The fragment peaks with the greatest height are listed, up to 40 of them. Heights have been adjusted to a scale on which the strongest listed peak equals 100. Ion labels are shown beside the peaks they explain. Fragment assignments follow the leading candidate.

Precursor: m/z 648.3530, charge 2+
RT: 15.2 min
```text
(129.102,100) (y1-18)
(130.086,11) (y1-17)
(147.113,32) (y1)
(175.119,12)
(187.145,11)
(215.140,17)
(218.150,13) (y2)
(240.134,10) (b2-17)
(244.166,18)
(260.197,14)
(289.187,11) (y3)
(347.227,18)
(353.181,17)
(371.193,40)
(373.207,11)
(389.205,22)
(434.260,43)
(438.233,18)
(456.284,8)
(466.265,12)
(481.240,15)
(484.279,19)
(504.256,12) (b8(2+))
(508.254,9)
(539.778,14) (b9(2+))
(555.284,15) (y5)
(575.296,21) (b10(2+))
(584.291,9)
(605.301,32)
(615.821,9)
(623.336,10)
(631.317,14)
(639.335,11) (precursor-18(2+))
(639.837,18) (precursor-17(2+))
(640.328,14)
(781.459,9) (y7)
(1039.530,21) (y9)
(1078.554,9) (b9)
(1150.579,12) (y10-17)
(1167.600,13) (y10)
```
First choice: KQEELLHEAAK
Confidence: 0.99
Modified residues: none
Precursor error: +2.6 ppm
Intensity explained: 46%

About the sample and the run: The peptides come from proteins digested with trypsin.